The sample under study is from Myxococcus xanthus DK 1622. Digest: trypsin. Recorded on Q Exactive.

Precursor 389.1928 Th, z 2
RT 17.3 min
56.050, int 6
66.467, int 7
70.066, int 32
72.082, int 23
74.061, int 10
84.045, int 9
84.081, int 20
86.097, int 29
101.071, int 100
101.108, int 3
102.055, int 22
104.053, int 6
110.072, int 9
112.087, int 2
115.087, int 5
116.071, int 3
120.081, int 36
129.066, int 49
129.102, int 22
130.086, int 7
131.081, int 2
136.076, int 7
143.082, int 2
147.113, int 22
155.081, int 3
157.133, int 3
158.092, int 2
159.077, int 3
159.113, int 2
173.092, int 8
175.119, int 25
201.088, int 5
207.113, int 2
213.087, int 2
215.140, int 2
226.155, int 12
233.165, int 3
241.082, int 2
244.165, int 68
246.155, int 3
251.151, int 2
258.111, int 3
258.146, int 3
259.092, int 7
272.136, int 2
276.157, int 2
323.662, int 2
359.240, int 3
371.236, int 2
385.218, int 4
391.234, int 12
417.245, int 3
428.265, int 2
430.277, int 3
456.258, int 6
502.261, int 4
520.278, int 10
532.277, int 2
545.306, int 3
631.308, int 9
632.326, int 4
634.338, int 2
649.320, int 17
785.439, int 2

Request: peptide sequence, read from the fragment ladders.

Precursor neutral mass is 776.371 Da (m/z 389.1928, charge state 2+).

y ions in order from the C-terminus, measured from water plus a proton (19.018):
y1 147.113: +128.095 = K
y2 244.165: +97.052 = P
y3 391.234: +147.069 = F
y4 520.278: +129.044 = E
y5 649.320: +129.042 = E
What remains between the final y ion and the whole peptide (MH+)? 128.06 = a gap consistent with Q, or A + G

b ladder (N-terminus first), start = proton (1.007):
b? 129.066: +128.059 = a gap consistent with Q, or A + G
b? 258.111: +129.045 = E

Result: [gap 128.059]EEFPK, incomplete where a mass is shown.

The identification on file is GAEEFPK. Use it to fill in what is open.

GA accounts for the 128.059 gap (calc. 128.059).
Its calculated mass is 776.370 Da, and the precursor gives 776.371.

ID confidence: very high
Peaks accounted for: {"a2": 101.071, "y2": 244.165, "b2": 129.066, "imm(F)": 120.081, "imm(P)": 70.066, "imm(E)": 102.055, "y1": 147.113, "y1-H2O": 129.102, "imm(K-NH3)": 84.081, "y5": 649.320, "y3": 391.234, "y2-H2O": 226.155, "y4": 520.278, "y5-H2O": 631.308, "imm(E-H2O)": 84.045, "internal AE-CO": 173.092, "y1-NH3": 130.086, "internal EE": 259.092, "internal AE": 201.088, "imm(K)": 101.108, "b3": 258.111, "internal EE-H2O": 241.082}